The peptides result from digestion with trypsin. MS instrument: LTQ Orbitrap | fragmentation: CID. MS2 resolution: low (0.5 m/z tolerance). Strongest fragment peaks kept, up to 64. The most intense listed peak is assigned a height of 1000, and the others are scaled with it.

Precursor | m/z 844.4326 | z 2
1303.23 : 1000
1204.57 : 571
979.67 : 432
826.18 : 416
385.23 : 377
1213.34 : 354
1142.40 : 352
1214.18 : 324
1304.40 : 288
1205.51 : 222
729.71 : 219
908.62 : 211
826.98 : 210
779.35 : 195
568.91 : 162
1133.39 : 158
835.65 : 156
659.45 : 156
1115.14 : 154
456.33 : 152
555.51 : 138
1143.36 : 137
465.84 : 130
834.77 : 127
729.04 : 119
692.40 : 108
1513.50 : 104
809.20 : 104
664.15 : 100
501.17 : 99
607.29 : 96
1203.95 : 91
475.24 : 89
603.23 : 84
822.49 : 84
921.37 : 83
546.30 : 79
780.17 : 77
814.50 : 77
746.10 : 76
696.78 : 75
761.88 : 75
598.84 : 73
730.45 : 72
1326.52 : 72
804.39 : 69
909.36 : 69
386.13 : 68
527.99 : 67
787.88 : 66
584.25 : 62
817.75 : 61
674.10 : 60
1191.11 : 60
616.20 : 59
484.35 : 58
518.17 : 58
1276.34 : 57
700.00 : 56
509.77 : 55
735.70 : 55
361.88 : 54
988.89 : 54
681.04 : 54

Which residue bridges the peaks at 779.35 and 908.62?
The interval measures 129.27 and matches glutamate (E), residue mass 129.04.

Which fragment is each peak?
385.23: y3 | 555.51: y5 | 692.40: y6 | 779.35: y7 | 908.62: y8 | 979.67: y9 | 1142.40: y10 | 1213.34: y11 | 607.29: y11++ | 1326.52: y12 | 664.15: y12++ | 729.71: y13++ | 361.88: b3 | 475.24: b4 | 546.30: b5 | 909.36: b8 | 1133.39: b10 | 1303.23: b12 | 1513.50: b14 | 527.99: b5-H2O | 518.17: a5 | 835.65: precursor-H2O++ | 386.13: y3 M+1 | 1143.36: y10 M+1 | 1214.18: y11 M+1 | 1304.40: b12 M+1

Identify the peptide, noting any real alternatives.
TEMIAYAESHGIPIR
P(correct): 0.99